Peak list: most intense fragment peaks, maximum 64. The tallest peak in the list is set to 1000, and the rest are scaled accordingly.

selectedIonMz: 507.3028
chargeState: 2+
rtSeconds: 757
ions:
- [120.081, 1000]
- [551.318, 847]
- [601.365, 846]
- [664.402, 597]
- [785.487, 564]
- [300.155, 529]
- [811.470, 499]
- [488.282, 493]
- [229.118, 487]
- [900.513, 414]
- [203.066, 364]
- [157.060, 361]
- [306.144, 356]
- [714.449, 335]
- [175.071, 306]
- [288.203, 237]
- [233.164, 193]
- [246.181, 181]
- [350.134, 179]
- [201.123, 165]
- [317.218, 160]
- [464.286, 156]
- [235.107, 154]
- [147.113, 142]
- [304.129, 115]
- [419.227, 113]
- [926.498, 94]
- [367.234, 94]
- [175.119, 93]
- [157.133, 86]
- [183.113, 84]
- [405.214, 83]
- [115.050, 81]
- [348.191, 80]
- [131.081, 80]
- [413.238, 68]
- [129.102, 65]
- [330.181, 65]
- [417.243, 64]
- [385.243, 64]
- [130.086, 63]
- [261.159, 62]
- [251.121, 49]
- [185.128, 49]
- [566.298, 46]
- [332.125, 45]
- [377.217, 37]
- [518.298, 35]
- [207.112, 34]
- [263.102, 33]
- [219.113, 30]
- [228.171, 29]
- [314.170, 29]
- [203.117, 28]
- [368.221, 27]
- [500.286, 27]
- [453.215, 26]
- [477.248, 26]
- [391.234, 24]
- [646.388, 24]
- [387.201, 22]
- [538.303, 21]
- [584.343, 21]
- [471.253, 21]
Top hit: LDALLAELR (confidence 0.99)
Mods: none | Chemical formula: C45H80N12O14 | Calculated mass: 1012.5917 Da | Precursor error: -0.6 ppm | Explained intensity: 38% | Bonds covered: 8 of 8 | Measured neutral mass: 1012.591 Da | Order not fixed by the main ion series: none
Matched peaks: y1 (175.12), y2 (288.20), y3 (417.24), y4 (488.28), y5 (601.37), y6 (714.45), y7 (785.49), y8 (900.51), b2 (229.12), b3 (300.16), b4 (413.24), y4-NH3 (471.25), y5-NH3 (584.34), a2 (201.12), a4 (385.24), internal LAE (314.17)

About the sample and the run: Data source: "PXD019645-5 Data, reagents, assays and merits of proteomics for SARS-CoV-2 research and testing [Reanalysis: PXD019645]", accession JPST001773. Protease used: trypsin. Data were collected on Orbitrap Fusion Lumos.